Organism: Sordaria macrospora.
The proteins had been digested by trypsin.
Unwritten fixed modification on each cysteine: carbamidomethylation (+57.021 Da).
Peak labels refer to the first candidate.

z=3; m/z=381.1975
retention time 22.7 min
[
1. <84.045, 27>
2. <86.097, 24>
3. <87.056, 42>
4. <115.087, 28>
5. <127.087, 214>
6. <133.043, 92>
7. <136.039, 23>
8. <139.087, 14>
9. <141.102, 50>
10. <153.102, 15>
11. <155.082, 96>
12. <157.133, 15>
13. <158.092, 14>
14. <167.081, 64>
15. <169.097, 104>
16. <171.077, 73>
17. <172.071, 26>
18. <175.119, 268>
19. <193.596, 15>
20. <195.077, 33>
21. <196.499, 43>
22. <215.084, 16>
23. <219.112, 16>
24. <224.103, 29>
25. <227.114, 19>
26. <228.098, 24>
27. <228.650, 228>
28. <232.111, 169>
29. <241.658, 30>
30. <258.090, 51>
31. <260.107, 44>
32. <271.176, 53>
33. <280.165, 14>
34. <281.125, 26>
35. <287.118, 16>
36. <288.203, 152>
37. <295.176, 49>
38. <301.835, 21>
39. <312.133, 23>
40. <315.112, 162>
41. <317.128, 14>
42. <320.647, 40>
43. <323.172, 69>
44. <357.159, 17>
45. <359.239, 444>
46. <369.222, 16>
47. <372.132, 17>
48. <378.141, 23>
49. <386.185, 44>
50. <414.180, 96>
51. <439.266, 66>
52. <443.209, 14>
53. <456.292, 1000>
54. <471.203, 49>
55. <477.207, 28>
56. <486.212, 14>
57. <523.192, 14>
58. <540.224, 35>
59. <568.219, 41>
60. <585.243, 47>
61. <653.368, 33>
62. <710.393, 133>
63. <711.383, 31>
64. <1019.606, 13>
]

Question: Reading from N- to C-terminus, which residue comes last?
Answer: That is arginine (R).

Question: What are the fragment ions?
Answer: 86.097 -> imm. L/I, 87.056 -> imm. N, 127.087 -> a2, 133.043 -> imm. C(cam), 141.102 -> int(PA-CO), 155.082 -> b2, 158.092 -> y1-NH3, 169.097 -> int(PA), 172.071 -> int(GN), 175.119 -> y1, 228.650 -> y4 2+, 232.111 -> int(CV-CO), 258.090 -> int(PC), 260.107 -> int(CV), 271.176 -> y2-NH3, 287.118 -> a3, 288.203 -> y2, 315.112 -> b3, 317.128 -> int(CVG), 357.159 -> int(PCV), 359.239 -> y3, 386.185 -> a4, 414.180 -> b4, 439.266 -> y4-NH3, 443.209 -> a5, 456.292 -> y4, 471.203 -> b5, 568.219 -> b6-NH3, 585.243 -> b6, 653.368 -> y6-H2O, 710.393 -> y7-H2O, 711.383 -> y7-NH3

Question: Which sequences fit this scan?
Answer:
- GPCVGNTPAIR, 99%

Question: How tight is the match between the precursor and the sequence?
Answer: By calculation the m/z is 381.1976, which means an error of -0.3 ppm.